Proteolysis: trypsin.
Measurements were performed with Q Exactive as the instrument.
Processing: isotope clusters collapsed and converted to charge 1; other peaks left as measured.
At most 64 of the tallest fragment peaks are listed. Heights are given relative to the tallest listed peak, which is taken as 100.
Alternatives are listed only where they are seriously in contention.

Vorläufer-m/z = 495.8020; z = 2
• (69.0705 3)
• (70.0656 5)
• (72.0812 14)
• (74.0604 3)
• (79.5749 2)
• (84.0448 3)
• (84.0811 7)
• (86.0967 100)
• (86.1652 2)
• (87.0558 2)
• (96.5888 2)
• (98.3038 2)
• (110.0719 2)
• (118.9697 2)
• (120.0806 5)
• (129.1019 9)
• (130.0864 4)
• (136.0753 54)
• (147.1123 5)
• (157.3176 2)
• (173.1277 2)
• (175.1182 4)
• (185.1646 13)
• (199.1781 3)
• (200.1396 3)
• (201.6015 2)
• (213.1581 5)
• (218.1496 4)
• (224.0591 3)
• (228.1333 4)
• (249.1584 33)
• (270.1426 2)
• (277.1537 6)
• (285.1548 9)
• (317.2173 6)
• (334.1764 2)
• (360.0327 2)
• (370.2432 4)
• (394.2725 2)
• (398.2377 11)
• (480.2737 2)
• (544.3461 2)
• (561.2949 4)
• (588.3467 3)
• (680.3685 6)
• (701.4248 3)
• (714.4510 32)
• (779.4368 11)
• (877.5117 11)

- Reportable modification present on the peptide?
  No, none.

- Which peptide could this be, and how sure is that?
  IYGLNIVAK, probability 0.99

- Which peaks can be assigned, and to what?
  72.0812: Imm-V, 84.0811: Imm-K-NH3, 86.0967: Imm-L/I, 87.0558: Imm-N, 129.1019: y1-H2O, 130.0864: y1-NH3, 136.0753: Imm-Y, 147.1123: y1, 185.1646: IV-CO internal, 200.1396: y2-H2O, 213.1581: IV internal, 218.1496: y2, 228.1333: LN internal, 249.1584: a2, 277.1537: b2, 285.1548: GLN internal, 317.2173: y3, 334.1764: b3, 398.2377: GLNI internal, 544.3461: y5, 714.4510: y7, 877.5117: y8

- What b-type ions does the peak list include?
  b2 and b3.

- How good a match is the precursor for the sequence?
  The mass error is -1.5 ppm, as the calculated m/z is 495.8028.

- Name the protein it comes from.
  Arogenate dehydratase/prephenate dehydratase 2, chloroplastic (ADT2, Q9SSE7), residues 250 to 258; number of other genes with the same peptide: 2.